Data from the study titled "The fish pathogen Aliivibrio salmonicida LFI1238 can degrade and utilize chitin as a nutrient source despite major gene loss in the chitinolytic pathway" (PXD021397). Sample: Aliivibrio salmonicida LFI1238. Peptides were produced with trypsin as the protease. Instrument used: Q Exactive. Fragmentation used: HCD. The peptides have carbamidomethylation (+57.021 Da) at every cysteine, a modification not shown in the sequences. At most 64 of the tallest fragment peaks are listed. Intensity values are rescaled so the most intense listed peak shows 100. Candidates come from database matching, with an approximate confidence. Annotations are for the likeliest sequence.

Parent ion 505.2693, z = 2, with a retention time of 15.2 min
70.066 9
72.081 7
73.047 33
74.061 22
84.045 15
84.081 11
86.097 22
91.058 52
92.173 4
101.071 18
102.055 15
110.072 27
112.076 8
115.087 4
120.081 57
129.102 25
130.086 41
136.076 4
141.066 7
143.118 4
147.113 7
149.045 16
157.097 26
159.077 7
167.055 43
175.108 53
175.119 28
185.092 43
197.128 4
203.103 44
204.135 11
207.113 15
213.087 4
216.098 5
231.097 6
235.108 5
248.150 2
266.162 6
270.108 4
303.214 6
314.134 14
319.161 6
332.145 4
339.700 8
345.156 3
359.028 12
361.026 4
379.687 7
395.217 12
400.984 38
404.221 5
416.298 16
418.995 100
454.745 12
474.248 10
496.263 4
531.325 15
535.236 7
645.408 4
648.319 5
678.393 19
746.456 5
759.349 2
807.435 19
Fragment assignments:
  175.12 y1
  303.21 y2
  416.30 y3
  531.33 y4
  678.39 y5
  339.70 y5^2
  807.44 y6
  404.22 y6^2
  454.75 y7^2
  203.10 b2
  332.15 b3
  395.22 y6-H2O^2
  185.09 b2-H2O
  314.13 b3-H2O
  74.06 a1
  175.11 a2
  496.26 precursor-H2O^2
  84.05 Imm-E-H2O
  84.08 Imm-K-NH3
  86.10 Imm-L/I
  102.06 Imm-E
  120.08 Imm-F
Match: TTEFDIKR - very strong
Modifications: none
Chemical formula: C44H72N12O15
Error: +0.0 ppm
Matched intensity: 42%
Backbone bonds with an ion: 7 of 7
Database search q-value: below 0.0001
From protein: Bifunctional purine biosynthesis protein PurH (purH, B6ENA8)
Protein positions: 375-382
Organism: Aliivibrio salmonicida
Neutral mass: 1008.524 Da